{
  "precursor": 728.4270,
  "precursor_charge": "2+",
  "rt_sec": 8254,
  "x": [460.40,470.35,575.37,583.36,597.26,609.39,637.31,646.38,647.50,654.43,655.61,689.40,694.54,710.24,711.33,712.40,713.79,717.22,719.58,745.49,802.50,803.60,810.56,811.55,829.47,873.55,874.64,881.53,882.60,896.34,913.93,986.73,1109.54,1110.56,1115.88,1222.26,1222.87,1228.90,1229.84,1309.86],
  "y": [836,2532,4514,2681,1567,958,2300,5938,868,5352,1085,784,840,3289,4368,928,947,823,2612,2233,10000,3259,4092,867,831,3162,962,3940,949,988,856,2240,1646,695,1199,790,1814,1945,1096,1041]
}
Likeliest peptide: [Carbamidomethyl]-AVLELAGVADILSK
Estimated probability: 0.75
Matched peaks:
  460.40 y4
  470.35 b4
  575.37 y5
  583.36 b5
  646.38 y6
  647.50 y6 isotope
  654.43 b6
  655.61 b6 isotope
  711.33 b7
  712.40 b7 isotope
  719.58 prec-H2O++
  745.49 y7
  802.50 y8
  803.60 y8 isotope
  810.56 b8
  811.55 b8 isotope
  873.55 y9
  874.64 y9 isotope
  881.53 b9
  882.60 b9 isotope
  986.73 y10
  1109.54 b11
  1110.56 b11 isotope
  1222.87 b12
  1228.90 y12
  1229.84 y12 isotope
  1309.86 b13 or y13-H2O

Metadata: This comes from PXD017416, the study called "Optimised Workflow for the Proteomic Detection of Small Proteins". Sample source (organism): Bacillus subtilis subsp. subtilis str. 168. Conditions of this sample: strain: 168 trp+; material: cells; extract: trypsin digest; method: LTQ Orbitrap Elite, CID. enzyme=trypsin. Dissociation method: CID. Fragments were measured at unit resolution, so match them within 0.5 m/z.